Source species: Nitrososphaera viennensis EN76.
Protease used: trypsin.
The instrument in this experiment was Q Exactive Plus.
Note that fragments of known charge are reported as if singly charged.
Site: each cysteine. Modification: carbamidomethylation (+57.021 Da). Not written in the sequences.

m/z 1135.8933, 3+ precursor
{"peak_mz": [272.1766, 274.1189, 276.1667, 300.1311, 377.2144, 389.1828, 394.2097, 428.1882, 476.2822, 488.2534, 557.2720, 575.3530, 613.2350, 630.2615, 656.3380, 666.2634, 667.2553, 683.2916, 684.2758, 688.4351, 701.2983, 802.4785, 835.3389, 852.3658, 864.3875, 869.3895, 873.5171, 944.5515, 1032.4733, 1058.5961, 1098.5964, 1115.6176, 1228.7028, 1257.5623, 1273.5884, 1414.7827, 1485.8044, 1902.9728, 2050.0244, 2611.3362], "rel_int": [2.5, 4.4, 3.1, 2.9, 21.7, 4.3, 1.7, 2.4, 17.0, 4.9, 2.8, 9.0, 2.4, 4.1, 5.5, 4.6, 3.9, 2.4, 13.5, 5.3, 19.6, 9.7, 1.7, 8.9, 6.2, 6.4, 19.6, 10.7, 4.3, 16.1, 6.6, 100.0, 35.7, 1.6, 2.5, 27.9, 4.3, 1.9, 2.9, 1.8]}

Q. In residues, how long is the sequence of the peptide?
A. It has 31 residues.

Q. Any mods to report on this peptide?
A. None.

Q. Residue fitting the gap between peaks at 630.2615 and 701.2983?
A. The separation is 71.0368, consistent with alanine (A) at residue mass 71.0371.

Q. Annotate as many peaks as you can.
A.
- 276.1667: y2
- 377.2144: y3
- 476.2822: y4
- 575.3530: y5
- 688.4351: y6
- 802.4785: y7
- 873.5171: y8
- 944.5515: y9
- 1058.5961: y10
- 1115.6176: y11
- 1228.7028: y12
- 1414.7827: y13
- 1485.8044: y14
- 1902.9728: y18
- 2050.0244: y19
- 274.1189: b2
- 630.2615: b5
- 701.2983: b6
- 869.3895: b8
- 1257.5623: b11
- 1098.5964: y11-NH3
- 613.2350: b5-NH3
- 683.2916: b6-H2O
- 684.2758: b6-NH3
- 852.3658: b8-NH3
- 300.1311: int(NNA)
- 389.1828: int(PQY)
- 394.2097: int(PAPQ)
- 428.1882: int(QNNA)
- 488.2534: int(PQYV)
- 557.2720: int(PAPQY)
- 656.3380: int(PAPQYV)

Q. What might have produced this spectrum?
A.
1. SWQNNAPAPQYVFNDSTAWIGNAANLVVTTR, 0.99

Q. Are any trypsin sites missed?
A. None present.